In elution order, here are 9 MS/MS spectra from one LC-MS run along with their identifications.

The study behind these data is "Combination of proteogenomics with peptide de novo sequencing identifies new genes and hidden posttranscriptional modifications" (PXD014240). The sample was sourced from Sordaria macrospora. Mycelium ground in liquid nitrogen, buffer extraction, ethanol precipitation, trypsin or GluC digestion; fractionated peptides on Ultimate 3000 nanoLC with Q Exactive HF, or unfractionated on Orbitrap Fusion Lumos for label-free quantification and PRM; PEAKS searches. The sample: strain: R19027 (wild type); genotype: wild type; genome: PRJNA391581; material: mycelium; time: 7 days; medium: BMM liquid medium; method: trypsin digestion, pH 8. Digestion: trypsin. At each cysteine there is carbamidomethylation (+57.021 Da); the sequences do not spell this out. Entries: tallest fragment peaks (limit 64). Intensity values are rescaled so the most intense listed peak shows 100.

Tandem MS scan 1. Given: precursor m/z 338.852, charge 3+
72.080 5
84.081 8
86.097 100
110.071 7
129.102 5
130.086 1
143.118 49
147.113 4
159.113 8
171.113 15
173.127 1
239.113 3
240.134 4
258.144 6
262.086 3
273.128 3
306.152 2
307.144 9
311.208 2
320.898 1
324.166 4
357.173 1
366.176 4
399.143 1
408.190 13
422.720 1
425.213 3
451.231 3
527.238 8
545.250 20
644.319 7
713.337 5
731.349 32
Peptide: LGLSVHTCK [99%]
Matched peaks:
72.080 5 immonium V
84.081 8 immonium K-NH3
86.097 100 immonium L/I
110.071 7 immonium H
129.102 5 y1-H2O
130.086 1 y1-NH3
143.118 49 a2
147.113 4 y1
159.113 8 unknown
171.113 15 b2
173.127 1 unknown
239.113 3 int HT
240.134 4 int GLS-H2O
258.144 6 int GLS
262.086 3 int TC
273.128 3 y4++
306.152 2 unknown
307.144 9 y2
311.208 2 unknown
320.898 1 unknown
324.166 4 int SVH
357.173 1 y6-H2O++
366.176 4 y6++
399.143 1 int HTC
408.190 13 y3
422.720 1 y7++
425.213 3 int SVHT
451.231 3 y8++
527.238 8 y4-H2O
545.250 20 y4
644.319 7 y5
713.337 5 y6-H2O
731.349 32 y6

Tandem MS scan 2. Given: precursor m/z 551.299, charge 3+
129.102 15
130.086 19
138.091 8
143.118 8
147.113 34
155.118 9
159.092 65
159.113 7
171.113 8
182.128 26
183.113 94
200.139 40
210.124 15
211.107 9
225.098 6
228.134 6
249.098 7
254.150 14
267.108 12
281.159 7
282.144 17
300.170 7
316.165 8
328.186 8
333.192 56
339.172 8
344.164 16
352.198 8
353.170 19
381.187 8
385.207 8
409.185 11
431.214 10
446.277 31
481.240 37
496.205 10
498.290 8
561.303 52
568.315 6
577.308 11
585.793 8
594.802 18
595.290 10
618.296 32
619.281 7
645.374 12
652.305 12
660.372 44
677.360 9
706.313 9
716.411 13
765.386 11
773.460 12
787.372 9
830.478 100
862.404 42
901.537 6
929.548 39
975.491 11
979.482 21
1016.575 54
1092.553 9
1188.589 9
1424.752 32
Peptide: QVAAEHSVGLVDLWK [99%]
Matched peaks:
129.102 15 y1-H2O
130.086 19 y1-NH3
138.091 8 unknown
143.118 8 int VA-CO
147.113 34 y1
155.118 9 unknown
159.092 65 immonium W
159.113 7 unknown
171.113 8 int VA
182.128 26 unknown
183.113 94 unknown
200.139 40 a2
210.124 15 b2-H2O
211.107 9 b2-NH3
225.098 6 int HS
228.134 6 b2
249.098 7 int EH-H2O
254.150 14 unknown
267.108 12 int EH
281.159 7 y4++
282.144 17 b3-NH3
300.170 7 int LW
316.165 8 y2-NH3
328.186 8 int LVD
333.192 56 y2
339.172 8 unknown
344.164 16 unknown
352.198 8 b4-H2O
353.170 19 b7-H2O++
381.187 8 int HSVG
385.207 8 int GLVD
409.185 11 int AAEH
431.214 10 b9-H2O++
446.277 31 y3
481.240 37 b5-H2O
496.205 10 unknown
498.290 8 unknown
561.303 52 y4
568.315 6 y10-H2O++
577.308 11 unknown
585.793 8 unknown
594.802 18 b12-H2O++
595.290 10 unknown
618.296 32 b6-H2O
619.281 7 b6-NH3
645.374 12 unknown
652.305 12 unknown
660.372 44 y5
677.360 9 y12++
706.313 9 b7-NH3
716.411 13 unknown
765.386 11 unknown
773.460 12 y6
787.372 9 unknown
830.478 100 y7
862.404 42 b9-NH3
901.537 6 unknown
929.548 39 y8
975.491 11 b10-NH3
979.482 21 unknown
1016.575 54 y9
1092.553 9 unknown
1188.589 9 unknown
1424.752 32 y13

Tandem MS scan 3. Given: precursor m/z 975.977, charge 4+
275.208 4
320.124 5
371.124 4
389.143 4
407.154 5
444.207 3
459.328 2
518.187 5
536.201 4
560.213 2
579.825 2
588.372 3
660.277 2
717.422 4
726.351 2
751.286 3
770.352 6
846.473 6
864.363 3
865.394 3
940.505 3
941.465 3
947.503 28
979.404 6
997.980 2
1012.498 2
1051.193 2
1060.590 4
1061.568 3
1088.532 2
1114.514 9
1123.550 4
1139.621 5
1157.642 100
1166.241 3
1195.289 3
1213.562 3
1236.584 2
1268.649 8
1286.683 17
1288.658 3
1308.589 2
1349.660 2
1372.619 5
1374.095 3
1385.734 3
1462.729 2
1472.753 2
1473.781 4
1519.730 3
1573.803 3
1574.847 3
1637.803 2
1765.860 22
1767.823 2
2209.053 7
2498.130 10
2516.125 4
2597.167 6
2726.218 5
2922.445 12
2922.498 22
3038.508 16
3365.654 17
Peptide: GDFSESQLDPTETEKQHGIDITSVEPLTEEEAIKK [99%]
Matched peaks:
275.208 4 y2
320.124 5 b3
371.124 4 unknown
389.143 4 b4-H2O
407.154 5 b4
444.207 3 int SQLD
459.328 2 y4
518.187 5 b5-H2O
536.201 4 b5
560.213 2 unknown
579.825 2 unknown
588.372 3 y5
660.277 2 unknown
717.422 4 y6
726.351 2 unknown
751.286 3 b7
770.352 6 unknown
846.473 6 y7
864.363 3 b8
865.394 3 unknown
940.505 3 unknown
941.465 3 unknown
947.503 28 y8
979.404 6 b9
997.980 2 unknown
1012.498 2 unknown
1051.193 2 unknown
1060.590 4 y9
1061.568 3 unknown
1088.532 2 unknown
1114.514 9 unknown
1123.550 4 unknown
1139.621 5 y10-H2O
1157.642 100 y10
1166.241 3 unknown
1195.289 3 unknown
1213.562 3 unknown
1236.584 2 unknown
1268.649 8 y11-H2O
1286.683 17 y11
1288.658 3 unknown
1308.589 2 unknown
1349.660 2 unknown
1372.619 5 b25++
1374.095 3 unknown
1385.734 3 y12
1462.729 2 unknown
1472.753 2 unknown
1473.781 4 unknown
1519.730 3 b28-NH3++
1573.803 3 y14
1574.847 3 unknown
1637.803 2 unknown
1765.860 22 unknown
1767.823 2 unknown
2209.053 7 unknown
2498.130 10 b23-H2O
2516.125 4 b23
2597.167 6 b24-H2O
2726.218 5 b25-H2O
2922.445 12 unknown
2922.498 22 y26
3038.508 16 unknown
3365.654 17 y30

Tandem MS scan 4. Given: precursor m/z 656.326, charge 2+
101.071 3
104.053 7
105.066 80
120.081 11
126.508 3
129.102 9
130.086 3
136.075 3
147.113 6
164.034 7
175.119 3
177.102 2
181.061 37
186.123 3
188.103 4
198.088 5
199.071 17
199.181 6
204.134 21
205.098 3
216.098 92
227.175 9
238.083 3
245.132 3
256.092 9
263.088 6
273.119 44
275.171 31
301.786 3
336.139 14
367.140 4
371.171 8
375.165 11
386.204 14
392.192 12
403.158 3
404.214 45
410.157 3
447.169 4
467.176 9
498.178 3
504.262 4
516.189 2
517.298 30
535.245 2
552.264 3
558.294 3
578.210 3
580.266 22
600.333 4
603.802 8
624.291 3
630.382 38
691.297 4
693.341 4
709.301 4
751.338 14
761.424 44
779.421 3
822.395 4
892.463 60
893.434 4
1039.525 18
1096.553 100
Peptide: SQGFMMLIEAGK [99%]
Matched peaks:
101.071 3 immonium Q
104.053 7 immonium M
105.066 80 unknown
120.081 11 immonium F
126.508 3 unknown
129.102 9 y1-H2O
130.086 3 y1-NH3
136.075 3 unknown
147.113 6 y1
164.034 7 unknown
175.119 3 unknown
177.102 2 int GF-CO
181.061 37 unknown
186.123 3 y2-H2O
188.103 4 a2
198.088 5 b2-H2O
199.071 17 b2-NH3
199.181 6 int LI-CO
204.134 21 y2
205.098 3 int GF
216.098 92 b2
227.175 9 int LI
238.083 3 unknown
245.132 3 int ML
256.092 9 b3-NH3
263.088 6 int MM
273.119 44 b3
275.171 31 y3
301.786 3 unknown
336.139 14 int GFM
367.140 4 unknown
371.171 8 unknown
375.165 11 unknown
386.204 14 y4-H2O
392.192 12 unknown
403.158 3 b4-NH3
404.214 45 y4
410.157 3 int FMM
447.169 4 unknown
467.176 9 int GFMM
498.178 3 unknown
504.262 4 unknown
516.189 2 unknown
517.298 30 y5
535.245 2 unknown
552.264 3 unknown
558.294 3 unknown
578.210 3 unknown
580.266 22 unknown
600.333 4 unknown
603.802 8 y11-H2O++
624.291 3 unknown
630.382 38 y6
691.297 4 unknown
693.341 4 unknown
709.301 4 unknown
751.338 14 unknown
761.424 44 y7
779.421 3 unknown
822.395 4 unknown
892.463 60 y8
893.434 4 unknown
1039.525 18 y9
1096.553 100 y10

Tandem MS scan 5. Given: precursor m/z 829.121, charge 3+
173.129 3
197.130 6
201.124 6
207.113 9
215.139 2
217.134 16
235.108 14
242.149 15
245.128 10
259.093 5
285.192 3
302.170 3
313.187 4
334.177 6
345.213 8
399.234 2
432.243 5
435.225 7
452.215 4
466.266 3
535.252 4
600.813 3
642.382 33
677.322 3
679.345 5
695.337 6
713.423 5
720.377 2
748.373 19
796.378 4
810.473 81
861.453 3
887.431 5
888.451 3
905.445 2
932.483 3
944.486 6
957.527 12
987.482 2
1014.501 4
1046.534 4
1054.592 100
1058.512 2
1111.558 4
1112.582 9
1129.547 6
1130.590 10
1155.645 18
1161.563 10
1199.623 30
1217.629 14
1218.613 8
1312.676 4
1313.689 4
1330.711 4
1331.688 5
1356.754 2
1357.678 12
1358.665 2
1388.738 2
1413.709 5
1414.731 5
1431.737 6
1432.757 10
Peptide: AGLAGGPSHPVSVSITPFPAPLSPTK [99%]
Matched peaks:
173.129 3 int SI-CO
197.130 6 int PV
201.124 6 int SI
207.113 9 unknown
215.139 2 int IT
217.134 16 int PF-CO
235.108 14 unknown
242.149 15 b3
245.128 10 int PF
259.093 5 unknown
285.192 3 a4
302.170 3 int SIT
313.187 4 b4
334.177 6 unknown
345.213 8 y3
399.234 2 unknown
432.243 5 y4
435.225 7 unknown
452.215 4 unknown
466.266 3 int PAPLS
535.252 4 unknown
600.813 3 unknown
642.382 33 y6
677.322 3 unknown
679.345 5 unknown
695.337 6 unknown
713.423 5 y7
720.377 2 a9
748.373 19 b9
796.378 4 unknown
810.473 81 y8
861.453 3 unknown
887.431 5 unknown
888.451 3 unknown
905.445 2 unknown
932.483 3 unknown
944.486 6 b11
957.527 12 y9
987.482 2 unknown
1014.501 4 unknown
1046.534 4 unknown
1054.592 100 y10
1058.512 2 unknown
1111.558 4 unknown
1112.582 9 b13-H2O
1129.547 6 unknown
1130.590 10 b13
1155.645 18 y11
1161.563 10 unknown
1199.623 30 b14-H2O
1217.629 14 b14
1218.613 8 unknown
1312.676 4 b15-H2O
1313.689 4 b15-H2O isotope
1330.711 4 b15
1331.688 5 unknown
1356.754 2 unknown
1357.678 12 unknown
1358.665 2 unknown
1388.738 2 unknown
1413.709 5 unknown
1414.731 5 unknown
1431.737 6 b16
1432.757 10 unknown
Further peaks fit a co-eluting peptide: AYVTPEGPATAAPVNNALKETLEE (3+, m/z 829.09): 235.108: b2, 334.177: b3, 435.225: b4, 861.453: y7, 987.482: b10, 1046.534: y9, 1058.512: b11, 1129.547: b12

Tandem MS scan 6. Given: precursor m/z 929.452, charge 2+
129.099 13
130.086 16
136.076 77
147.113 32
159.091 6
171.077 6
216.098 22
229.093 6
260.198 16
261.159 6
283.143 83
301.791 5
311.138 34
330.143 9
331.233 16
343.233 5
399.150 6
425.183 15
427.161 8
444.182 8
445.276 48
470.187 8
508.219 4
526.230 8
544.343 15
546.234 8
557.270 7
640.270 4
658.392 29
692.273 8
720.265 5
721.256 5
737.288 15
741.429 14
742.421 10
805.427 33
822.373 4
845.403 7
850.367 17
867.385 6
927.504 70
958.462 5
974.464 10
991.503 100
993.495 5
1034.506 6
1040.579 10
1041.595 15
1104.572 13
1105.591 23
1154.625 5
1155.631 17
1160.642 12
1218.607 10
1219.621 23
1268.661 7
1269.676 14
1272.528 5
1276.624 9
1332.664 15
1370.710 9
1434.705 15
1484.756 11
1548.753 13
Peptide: YFNTNNIWM(ox)NVNAIK [99%]
Matched peaks:
129.099 13 unknown
130.086 16 y1-NH3
136.076 77 immonium Y
147.113 32 y1
159.091 6 immonium W
171.077 6 unknown
216.098 22 int NT
229.093 6 int NN
260.198 16 y2
261.159 6 unknown
283.143 83 a2
301.791 5 unknown
311.138 34 b2
330.143 9 int NTN
331.233 16 y3
343.233 5 unknown
399.150 6 unknown
425.183 15 b3
427.161 8 unknown
444.182 8 int NTNN
445.276 48 y4
470.187 8 unknown
508.219 4 b4-H2O
526.230 8 b4
544.343 15 y5
546.234 8 unknown
557.270 7 unknown
640.270 4 b5
658.392 29 y6
692.273 8 unknown
720.265 5 unknown
721.256 5 unknown
737.288 15 b6-NH3
741.429 14 y7-CH4SO
742.421 10 unknown
805.427 33 y7
822.373 4 unknown
845.403 7 unknown
850.367 17 b7-NH3
867.385 6 b7
927.504 70 y8-CH4SO
958.462 5 unknown
974.464 10 y8-NH3
991.503 100 y8
993.495 5 unknown
1034.506 6 unknown
1040.579 10 unknown
1041.595 15 unknown
1104.572 13 y9
1105.591 23 unknown
1154.625 5 y10-CH4SO
1155.631 17 unknown
1160.642 12 unknown
1218.607 10 y10
1219.621 23 unknown
1268.661 7 unknown
1269.676 14 unknown
1272.528 5 unknown
1276.624 9 unknown
1332.664 15 y11
1370.710 9 unknown
1434.705 15 unknown
1484.756 11 unknown
1548.753 13 unknown

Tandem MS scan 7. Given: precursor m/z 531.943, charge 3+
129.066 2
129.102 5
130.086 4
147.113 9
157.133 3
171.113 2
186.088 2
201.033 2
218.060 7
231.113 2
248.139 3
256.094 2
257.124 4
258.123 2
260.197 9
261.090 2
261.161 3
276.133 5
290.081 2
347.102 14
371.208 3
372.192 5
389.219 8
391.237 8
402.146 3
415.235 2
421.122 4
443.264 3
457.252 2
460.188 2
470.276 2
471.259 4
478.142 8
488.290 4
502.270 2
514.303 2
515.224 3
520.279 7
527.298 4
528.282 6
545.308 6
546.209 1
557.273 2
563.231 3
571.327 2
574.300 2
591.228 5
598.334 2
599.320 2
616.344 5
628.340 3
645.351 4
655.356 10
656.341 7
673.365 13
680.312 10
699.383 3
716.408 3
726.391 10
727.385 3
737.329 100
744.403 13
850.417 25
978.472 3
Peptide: QFLVGAGAIGCEMLK [99%]
Matched peaks:
129.066 2 int GA
129.102 5 y1-H2O
130.086 4 y1-NH3
147.113 9 y1
157.133 3 unknown
171.113 2 int IG
186.088 2 int GAG
201.033 2 unknown
218.060 7 int GC
231.113 2 unknown
248.139 3 a2
256.094 2 unknown
257.124 4 int GAGA
258.123 2 b2-H2O
260.197 9 y2
261.090 2 int EM
261.161 3 int FL
276.133 5 b2
290.081 2 int CE
347.102 14 int GCE
371.208 3 b3-H2O
372.192 5 b3-NH3
389.219 8 b3
391.237 8 y3
402.146 3 unknown
415.235 2 unknown
421.122 4 int CEM
443.264 3 unknown
457.252 2 unknown
460.188 2 int IGCE
470.276 2 b4-H2O
471.259 4 b4-NH3
478.142 8 int GCEM
488.290 4 b4
502.270 2 y4-H2O
514.303 2 unknown
515.224 3 unknown
520.279 7 y4
527.298 4 b5-H2O
528.282 6 b5-NH3
545.308 6 b5
546.209 1 unknown
557.273 2 unknown
563.231 3 unknown
571.327 2 unknown
574.300 2 unknown
591.228 5 unknown
598.334 2 b6-H2O
599.320 2 b6-NH3
616.344 5 b6
628.340 3 unknown
645.351 4 unknown
655.356 10 b7-H2O
656.341 7 b7-NH3
673.365 13 b7
680.312 10 y5
699.383 3 unknown
716.408 3 a8
726.391 10 b8-H2O
727.385 3 b8-NH3
737.329 100 y6
744.403 13 b8
850.417 25 y7
978.472 3 y9

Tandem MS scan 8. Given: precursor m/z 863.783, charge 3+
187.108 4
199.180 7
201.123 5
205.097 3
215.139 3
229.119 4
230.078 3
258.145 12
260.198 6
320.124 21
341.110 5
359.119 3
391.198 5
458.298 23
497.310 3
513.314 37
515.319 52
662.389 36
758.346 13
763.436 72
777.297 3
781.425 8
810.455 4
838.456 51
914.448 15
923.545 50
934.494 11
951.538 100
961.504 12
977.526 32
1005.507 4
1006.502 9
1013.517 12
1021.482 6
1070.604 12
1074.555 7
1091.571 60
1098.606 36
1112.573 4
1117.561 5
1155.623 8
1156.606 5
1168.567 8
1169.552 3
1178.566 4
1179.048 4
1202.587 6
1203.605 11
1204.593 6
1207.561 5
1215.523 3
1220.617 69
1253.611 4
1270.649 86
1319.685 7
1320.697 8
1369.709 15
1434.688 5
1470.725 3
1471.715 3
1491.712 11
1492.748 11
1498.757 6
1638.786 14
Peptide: TGVVRPGNGIFGDVENDVTFGPTLK [99%]
Matched peaks:
187.108 4 unknown
199.180 7 unknown
201.123 5 int VT
205.097 3 int FG
215.139 3 int TL
229.119 4 int VE
230.078 3 int ND
258.145 12 b3
260.198 6 y2
320.124 21 int FGD
341.110 5 int END-H2O
359.119 3 int END
391.198 5 unknown
458.298 23 y4
497.310 3 y5-H2O
513.314 37 b5
515.319 52 y5
662.389 36 y6
758.346 13 unknown
763.436 72 y7
777.297 3 unknown
781.425 8 b8
810.455 4 a9
838.456 51 b9
914.448 15 unknown
923.545 50 a10
934.494 11 b10-NH3
951.538 100 b10
961.504 12 unknown
977.526 32 y9
1005.507 4 unknown
1006.502 9 unknown
1013.517 12 unknown
1021.482 6 unknown
1070.604 12 a11
1074.555 7 y10-NH3
1091.571 60 y10
1098.606 36 b11
1112.573 4 unknown
1117.561 5 unknown
1155.623 8 b12
1156.606 5 unknown
1168.567 8 unknown
1169.552 3 unknown
1178.566 4 unknown
1179.048 4 unknown
1202.587 6 y11-H2O
1203.605 11 y11-NH3
1204.593 6 unknown
1207.561 5 unknown
1215.523 3 unknown
1220.617 69 y11
1253.611 4 b13-NH3
1270.649 86 b13
1319.685 7 y12
1320.697 8 y12 isotope
1369.709 15 b14
1434.688 5 y13
1470.725 3 unknown
1471.715 3 unknown
1491.712 11 y14
1492.748 11 unknown
1498.757 6 b15
1638.786 14 y15

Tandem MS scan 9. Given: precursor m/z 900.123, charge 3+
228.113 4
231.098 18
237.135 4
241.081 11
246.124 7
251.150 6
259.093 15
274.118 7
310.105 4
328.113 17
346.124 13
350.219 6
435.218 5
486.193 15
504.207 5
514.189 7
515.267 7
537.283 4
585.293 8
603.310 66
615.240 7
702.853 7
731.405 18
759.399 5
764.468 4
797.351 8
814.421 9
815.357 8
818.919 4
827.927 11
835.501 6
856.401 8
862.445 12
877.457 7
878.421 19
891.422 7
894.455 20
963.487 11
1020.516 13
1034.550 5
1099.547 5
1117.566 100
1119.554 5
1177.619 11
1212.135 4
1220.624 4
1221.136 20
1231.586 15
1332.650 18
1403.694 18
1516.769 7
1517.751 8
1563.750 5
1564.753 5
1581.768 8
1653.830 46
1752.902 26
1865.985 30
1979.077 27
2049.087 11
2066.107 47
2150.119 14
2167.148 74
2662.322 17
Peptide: EESWTSLIVHLATNPGTMKPAGGSSK [99%]
Matched peaks:
228.113 4 unknown
231.098 18 a2
237.135 4 int VH
241.081 11 b2-H2O
246.124 7 int SW-CO
251.150 6 int HL
259.093 15 b2
274.118 7 int SW
310.105 4 unknown
328.113 17 b3-H2O
346.124 13 b3
350.219 6 int IVH
435.218 5 y5
486.193 15 unknown
504.207 5 int ESWT
514.189 7 b4-H2O
515.267 7 int PGTMK
537.283 4 unknown
585.293 8 y7-H2O
603.310 66 y7
615.240 7 b5-H2O
702.853 7 unknown
731.405 18 y8
759.399 5 unknown
764.468 4 unknown
797.351 8 unknown
814.421 9 unknown
815.357 8 b7-H2O
818.919 4 y17-NH3++
827.927 11 unknown
835.501 6 unknown
856.401 8 unknown
862.445 12 y9
877.457 7 unknown
878.421 19 unknown
891.422 7 unknown
894.455 20 prec-NH3+++
963.487 11 y10
1020.516 13 y11
1034.550 5 unknown
1099.547 5 y12-H2O
1117.566 100 y12
1119.554 5 unknown
1177.619 11 unknown
1212.135 4 y24-NH3++
1220.624 4 y24++
1221.136 20 unknown
1231.586 15 y13
1332.650 18 y14
1403.694 18 y15
1516.769 7 y16
1517.751 8 unknown
1563.750 5 unknown
1564.753 5 b14-NH3
1581.768 8 b14
1653.830 46 y17
1752.902 26 y18
1865.985 30 y19
1979.077 27 y20
2049.087 11 y21-NH3
2066.107 47 y21
2150.119 14 y22-NH3
2167.148 74 y22
2662.322 17 unknown